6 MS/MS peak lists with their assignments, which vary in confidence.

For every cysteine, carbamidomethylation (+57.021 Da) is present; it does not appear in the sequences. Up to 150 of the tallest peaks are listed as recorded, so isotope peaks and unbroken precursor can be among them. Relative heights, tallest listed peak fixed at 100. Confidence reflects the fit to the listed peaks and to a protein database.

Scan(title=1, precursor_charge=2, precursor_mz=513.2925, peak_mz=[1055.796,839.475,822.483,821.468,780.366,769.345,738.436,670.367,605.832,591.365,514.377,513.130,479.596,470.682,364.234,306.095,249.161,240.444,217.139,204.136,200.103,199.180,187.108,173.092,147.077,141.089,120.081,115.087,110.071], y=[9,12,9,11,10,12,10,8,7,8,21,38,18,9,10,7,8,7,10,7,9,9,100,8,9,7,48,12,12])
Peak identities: imm. H = 110.07, imm. F = 120.08, y2 = 187.11, a2 = 199.18, b3 = 364.23, b6 = 591.37, b7 = 738.44, b8-H2O = 821.47, b8 = 839.48
Matches:
1. ILHGLGFTPA: 80%

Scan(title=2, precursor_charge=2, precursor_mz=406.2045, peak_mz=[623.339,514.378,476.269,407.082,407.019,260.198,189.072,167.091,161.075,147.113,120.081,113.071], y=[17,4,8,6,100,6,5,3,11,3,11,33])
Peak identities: imm. F = 120.08, y1 = 147.11, a2 = 161.08, b2 = 189.07, y2 = 260.20, y4 = 476.27, y5 = 623.34
Matches:
1. GMFSEIK: 98%

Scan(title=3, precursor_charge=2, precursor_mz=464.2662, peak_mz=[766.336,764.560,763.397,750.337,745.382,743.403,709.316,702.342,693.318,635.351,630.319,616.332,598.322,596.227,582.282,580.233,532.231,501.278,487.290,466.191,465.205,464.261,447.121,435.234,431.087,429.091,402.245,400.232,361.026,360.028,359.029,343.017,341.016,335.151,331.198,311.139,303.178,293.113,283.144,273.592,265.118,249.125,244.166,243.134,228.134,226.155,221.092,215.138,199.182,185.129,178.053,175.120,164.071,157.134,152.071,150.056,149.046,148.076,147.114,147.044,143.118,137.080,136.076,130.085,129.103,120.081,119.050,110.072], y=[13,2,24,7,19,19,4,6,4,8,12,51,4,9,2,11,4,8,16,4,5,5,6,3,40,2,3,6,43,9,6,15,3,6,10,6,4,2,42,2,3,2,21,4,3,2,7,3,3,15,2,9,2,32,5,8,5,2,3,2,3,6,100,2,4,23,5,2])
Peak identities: a2 = 157.13, y1 = 175.12, b2 = 185.13, y2 = 303.18, y3 = 400.23, y4 = 501.28, y5 = 630.32, y6 = 743.40
Matches:
1. ALLETPQR: 90%

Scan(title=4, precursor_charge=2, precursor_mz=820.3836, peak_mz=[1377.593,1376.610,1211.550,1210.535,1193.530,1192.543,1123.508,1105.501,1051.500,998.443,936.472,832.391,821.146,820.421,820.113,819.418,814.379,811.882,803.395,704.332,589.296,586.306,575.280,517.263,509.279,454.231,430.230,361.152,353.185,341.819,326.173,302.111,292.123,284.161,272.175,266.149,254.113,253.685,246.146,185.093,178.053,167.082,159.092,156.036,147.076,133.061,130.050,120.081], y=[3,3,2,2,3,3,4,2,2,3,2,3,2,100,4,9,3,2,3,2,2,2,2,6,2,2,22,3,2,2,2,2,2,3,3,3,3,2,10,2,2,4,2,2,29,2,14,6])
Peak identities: imm. F = 120.08, y1-NH3 = 130.05, y1 = 147.08, SP-H2O internal = 167.08, SP internal = 185.09, y2 = 246.15, PSV-H2O internal = 266.15, PSV internal = 284.16, PLD internal = 326.17, b4-H2O = 361.15, y4 = 430.23, PLDQ internal = 454.23, y5 = 517.26, b6 = 589.30, b7 = 704.33, precursor-NH3++ = 811.88, b8-H2O = 814.38, b8 = 832.39, b11-H2O = 1105.50, b11 = 1123.51, b12-H2O = 1192.54, b12-NH3 = 1193.53, b12 = 1210.54, b14-H2O = 1376.61, b14-NH3 = 1377.59
Matches:
1. FGSSPLDQSGFSPSVQ: 99%

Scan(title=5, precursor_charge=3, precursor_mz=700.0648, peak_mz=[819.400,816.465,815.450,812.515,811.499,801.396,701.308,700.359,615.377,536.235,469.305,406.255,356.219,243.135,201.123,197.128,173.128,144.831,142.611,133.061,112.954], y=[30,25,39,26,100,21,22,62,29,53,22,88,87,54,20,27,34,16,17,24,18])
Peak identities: VP internal = 197.13, b2 = 243.14, b3 = 356.22, y8++ = 406.26, b4 = 469.31, PPPED internal = 536.24, y6 = 615.38, y8 = 811.50, y16++ = 815.45
Matches:
1. LEILPPPEDPSVPVALNIGK: 90%

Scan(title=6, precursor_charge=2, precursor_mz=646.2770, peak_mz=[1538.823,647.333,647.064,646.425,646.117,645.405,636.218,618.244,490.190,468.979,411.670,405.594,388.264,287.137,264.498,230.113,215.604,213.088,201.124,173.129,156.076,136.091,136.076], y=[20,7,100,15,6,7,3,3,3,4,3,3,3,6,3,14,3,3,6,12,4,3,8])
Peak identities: a2 = 173.13, b2 = 201.12, y2-NH3 = 213.09, y2 = 230.11, y3 = 287.14, y6 = 618.24
Matches:
1. TVMDGGLESDGPN: 90%

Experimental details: Sample source (organism): Homo sapiens. The study asks how the ubiquitin ligase adaptor SPOP modifies ZMYND8 in clear cell renal cell carcinoma and drives mTOR inhibitor resistance. For this dataset, tagged ZMYND8 was co-expressed with ubiquitin and SPOP in 293T cells and immunopurified (anti-HA or anti-Flag) to map ubiquitination sites. Protein cleavage by trypsin. Source instrument: LTQ Orbitrap Elite. Fragment peaks have been charge-reduced to 1+ wherever their charge could be determined.